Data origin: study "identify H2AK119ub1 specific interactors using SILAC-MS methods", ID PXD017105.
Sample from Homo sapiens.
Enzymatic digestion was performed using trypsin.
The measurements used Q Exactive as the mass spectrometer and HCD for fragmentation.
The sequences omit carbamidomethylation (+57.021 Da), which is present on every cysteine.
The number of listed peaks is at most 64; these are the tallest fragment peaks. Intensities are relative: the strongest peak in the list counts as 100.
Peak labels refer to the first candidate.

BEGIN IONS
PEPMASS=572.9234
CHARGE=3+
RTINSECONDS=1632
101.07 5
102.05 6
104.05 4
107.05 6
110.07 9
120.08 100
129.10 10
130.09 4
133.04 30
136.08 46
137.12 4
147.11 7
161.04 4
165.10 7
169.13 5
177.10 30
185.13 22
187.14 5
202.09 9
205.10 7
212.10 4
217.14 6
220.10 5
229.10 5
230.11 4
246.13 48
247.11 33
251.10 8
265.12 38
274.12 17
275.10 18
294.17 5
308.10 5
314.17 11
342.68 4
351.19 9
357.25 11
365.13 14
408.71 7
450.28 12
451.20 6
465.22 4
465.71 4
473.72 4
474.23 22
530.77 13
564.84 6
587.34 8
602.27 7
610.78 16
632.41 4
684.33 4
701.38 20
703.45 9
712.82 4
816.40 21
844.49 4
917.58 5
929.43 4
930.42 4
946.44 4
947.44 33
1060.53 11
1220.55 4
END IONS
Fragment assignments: 185.13: y1, 314.17: y2, 450.28: y3, 587.34: y4, 294.17: y4^2, 701.38: y5, 351.19: y5^2, 816.40: y6, 408.71: y6^2, 947.44: y7, 474.23: y7^2, 1060.53: y8, 530.77: y8^2, 1220.55: y9, 610.78: y9^2, 712.82: y11^2, 342.68: y5-17^2, 929.43: y7-18, 930.42: y7-17, 465.22: y7-18^2, 465.71: y7-17^2, 602.27: y9-17^2, 275.10: b2-18, 102.05: a1, 265.12: a2, 177.10: int(GF-28), 205.10: int(GF), 246.13: int(CI-28), 274.12: int(CI), 308.10: int(FC), 365.13: int(GFC), 104.05: imm. M, 110.07: imm. H, 120.08: imm. F, 133.04: imm. C(cam), 136.08: imm. Y
Candidate: EYGFCIMDNHK(+8)ER(+10) (high)
Mods: a heavy SILAC label on K11 and a heavy SILAC label on R13 | Formula: C60[13C]12H107N15[15N]6O23S2 | Bond coverage: 10 of 12 | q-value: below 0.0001 | Protein: DNA topoisomerase 1 (TOP1, P11387) | Measured neutral mass: 1715.748 Da | Order not shown by the fragments: E1-Y2, G3-F4